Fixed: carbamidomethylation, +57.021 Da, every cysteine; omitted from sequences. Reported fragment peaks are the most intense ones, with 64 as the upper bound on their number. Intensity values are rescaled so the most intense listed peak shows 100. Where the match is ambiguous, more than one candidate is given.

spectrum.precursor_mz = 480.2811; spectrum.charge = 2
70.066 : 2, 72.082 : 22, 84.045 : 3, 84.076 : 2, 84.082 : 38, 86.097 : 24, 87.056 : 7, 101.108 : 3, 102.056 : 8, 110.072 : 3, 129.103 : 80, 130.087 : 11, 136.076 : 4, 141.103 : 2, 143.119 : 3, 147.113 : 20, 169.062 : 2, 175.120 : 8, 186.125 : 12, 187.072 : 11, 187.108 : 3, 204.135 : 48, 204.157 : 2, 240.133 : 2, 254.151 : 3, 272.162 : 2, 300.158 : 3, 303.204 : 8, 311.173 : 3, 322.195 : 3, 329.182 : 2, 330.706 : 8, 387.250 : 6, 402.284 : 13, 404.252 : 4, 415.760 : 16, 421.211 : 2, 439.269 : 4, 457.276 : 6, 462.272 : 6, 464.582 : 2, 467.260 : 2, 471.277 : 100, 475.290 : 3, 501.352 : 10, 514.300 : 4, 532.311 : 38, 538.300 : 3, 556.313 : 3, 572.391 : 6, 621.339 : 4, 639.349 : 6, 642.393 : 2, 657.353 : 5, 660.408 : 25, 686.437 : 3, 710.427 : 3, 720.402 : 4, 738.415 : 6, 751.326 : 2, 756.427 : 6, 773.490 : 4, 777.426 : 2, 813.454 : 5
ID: EGIKGATVGK 99%
PTMs: none
Molecular formula: C41H74N12O14
Calculated monoisotopic mass: 958.5447 Da
Error: +3.0 ppm
Explained intensity: 84%
Cleavages seen: 9 of 9
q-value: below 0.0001
Source protein: Receptor-interacting serine/threonine-protein kinase 1 (RIPK1, Q13546)
Position in protein: 639-648
Organism: Homo sapiens
Observed mass: 958.548 Da
Fragment matches: 147.113 (y1), 204.135 (y2), 303.204 (y3), 404.252 (y4), 475.290 (y5), 532.311 (y6), 660.408 (y7), 330.706 (y7++), 773.490 (y8), 387.250 (y8++), 415.760 (y9++), 187.072 (b2), 300.158 (b3), 556.313 (b6), 657.353 (b7), 329.182 (b7++), 756.427 (b8), 813.454 (b9), 129.103 (y1-H2O), 130.087 (y1-NH3), 186.125 (y2-H2O), 187.108 (y2-NH3), 457.276 (y5-H2O), 514.300 (y6-H2O), 642.393 (y7-H2O), 322.195 (y7-NH3++), 169.062 (b2-H2O), 467.260 (b5-H2O), 538.300 (b6-H2O), 639.349 (b7-H2O), 738.415 (b8-H2O), 102.056 (a1), 272.162 (a3), 471.277 (prec-H2O++), 72.082 (immonium V), 84.045 (immonium E-H2O), 84.082 (immonium K-NH3), 86.097 (immonium L/I), 101.108 (immonium K)
Another precursor seems to contribute: KEYSNENAVVKR, charge 3, m/z 479.59; its peaks: 175.120 (y1), 402.284 (y3), 421.211 (b3), 501.352 (y4), 572.391 (y5), 686.437 (y6), 751.326 (b6)

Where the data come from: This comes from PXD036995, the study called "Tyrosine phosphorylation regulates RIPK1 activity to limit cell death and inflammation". Species sampled: Homo sapiens. The study asks how tyrosine phosphorylation of RIPK1 regulates TNF-induced cell death and inflammation. For the proteomics part, Flag-tagged human RIPK1 was overexpressed in HEK293T cells and immunoprecipitated to identify associated proteins, including candidate kinases, by LC-MS/MS of excised gel bands. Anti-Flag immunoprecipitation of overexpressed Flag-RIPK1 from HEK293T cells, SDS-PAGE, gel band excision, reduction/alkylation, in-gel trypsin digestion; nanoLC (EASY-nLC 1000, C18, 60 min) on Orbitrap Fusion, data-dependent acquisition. Experimental condition: strain: HEK293T; material: cells; genotype: overexpression of Flag-tagged human RIPK1; treatment: anti-Flag pull-down of Flag-RIPK1; extract: anti-Flag immunoprecipitate, in-gel tryptic digest. Enzyme used for proteolysis: trypsin. Recorded with HCD fragmentation (instrument: Orbitrap Fusion).